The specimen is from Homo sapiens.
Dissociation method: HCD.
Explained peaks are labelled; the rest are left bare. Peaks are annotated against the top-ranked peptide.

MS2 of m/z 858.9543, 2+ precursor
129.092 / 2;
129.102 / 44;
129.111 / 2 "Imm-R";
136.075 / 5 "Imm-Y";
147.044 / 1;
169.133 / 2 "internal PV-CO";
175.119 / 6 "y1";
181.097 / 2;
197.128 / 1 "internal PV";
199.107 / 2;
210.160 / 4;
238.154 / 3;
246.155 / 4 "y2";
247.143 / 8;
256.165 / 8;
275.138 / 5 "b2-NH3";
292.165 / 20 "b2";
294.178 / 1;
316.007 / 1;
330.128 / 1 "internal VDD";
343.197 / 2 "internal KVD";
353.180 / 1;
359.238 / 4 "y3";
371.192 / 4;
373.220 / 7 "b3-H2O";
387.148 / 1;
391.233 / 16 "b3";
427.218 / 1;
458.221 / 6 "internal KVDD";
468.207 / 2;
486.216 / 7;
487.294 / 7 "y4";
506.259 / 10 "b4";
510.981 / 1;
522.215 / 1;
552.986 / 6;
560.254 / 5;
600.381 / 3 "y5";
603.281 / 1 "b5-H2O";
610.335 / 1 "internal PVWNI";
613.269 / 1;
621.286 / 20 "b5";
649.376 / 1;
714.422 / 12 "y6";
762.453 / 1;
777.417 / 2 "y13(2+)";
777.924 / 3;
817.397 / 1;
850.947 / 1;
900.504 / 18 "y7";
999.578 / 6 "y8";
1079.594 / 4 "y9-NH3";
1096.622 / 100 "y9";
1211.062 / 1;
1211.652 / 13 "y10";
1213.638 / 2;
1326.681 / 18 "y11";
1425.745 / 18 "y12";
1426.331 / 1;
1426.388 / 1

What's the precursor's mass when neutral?
That works out to 1715.894 Da: (m/z − 1.00728) × 2.

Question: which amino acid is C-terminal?
R (arginine).

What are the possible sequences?
YKVDDPVWNIQIAR
Estimated probability: 0.99

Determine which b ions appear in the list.
b2, b3, b4 and b5.

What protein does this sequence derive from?
CST complex subunit STN1 (STN1, Q9H668), residues 153 to 166.